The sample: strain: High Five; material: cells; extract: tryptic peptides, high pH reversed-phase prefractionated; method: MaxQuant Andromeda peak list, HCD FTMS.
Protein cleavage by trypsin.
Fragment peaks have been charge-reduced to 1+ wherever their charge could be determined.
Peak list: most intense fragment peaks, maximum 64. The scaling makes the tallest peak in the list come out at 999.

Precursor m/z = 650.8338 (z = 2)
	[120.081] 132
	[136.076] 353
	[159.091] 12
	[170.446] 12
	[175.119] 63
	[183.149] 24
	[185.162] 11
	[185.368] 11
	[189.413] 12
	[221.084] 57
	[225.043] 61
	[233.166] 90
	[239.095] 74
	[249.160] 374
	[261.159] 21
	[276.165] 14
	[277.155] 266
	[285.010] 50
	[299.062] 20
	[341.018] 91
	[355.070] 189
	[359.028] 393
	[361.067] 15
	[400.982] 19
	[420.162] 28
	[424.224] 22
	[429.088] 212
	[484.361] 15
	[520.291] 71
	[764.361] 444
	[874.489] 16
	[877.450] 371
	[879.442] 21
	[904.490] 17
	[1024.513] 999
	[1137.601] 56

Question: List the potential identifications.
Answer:
1. YLFLDEMLTR (high, 99%)

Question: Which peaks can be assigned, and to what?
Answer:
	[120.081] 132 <immonium F>
	[136.076] 353 <immonium Y>
	[159.091] 12 <unknown>
	[170.446] 12 <unknown>
	[175.119] 63 <y1+>
	[183.149] 24 <unknown>
	[185.162] 11 <unknown>
	[185.368] 11 <unknown>
	[189.413] 12 <unknown>
	[221.084] 57 <unknown>
	[225.043] 61 <unknown>
	[233.166] 90 <LF-CO internal>
	[239.095] 74 <unknown>
	[249.160] 374 <a2+>
	[261.159] 21 <LF internal>
	[276.165] 14 <y2+>
	[277.155] 266 <b2+>
	[285.010] 50 <unknown>
	[299.062] 20 <unknown>
	[341.018] 91 <unknown>
	[355.070] 189 <unknown>
	[359.028] 393 <unknown>
	[361.067] 15 <unknown>
	[400.982] 19 <unknown>
	[420.162] 28 <unknown>
	[424.224] 22 <b3+>
	[429.088] 212 <unknown>
	[484.361] 15 <unknown>
	[520.291] 71 <y4+>
	[764.361] 444 <y6+>
	[874.489] 16 <unknown>
	[877.450] 371 <y7+>
	[879.442] 21 <unknown>
	[904.490] 17 <unknown>
	[1024.513] 999 <y8+>
	[1137.601] 56 <y9+>

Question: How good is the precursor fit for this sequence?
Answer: Calc. m/z 650.8339, error -0.2 ppm.

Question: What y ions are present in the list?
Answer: y1, y2, y4, y6, y7, y8 and y9.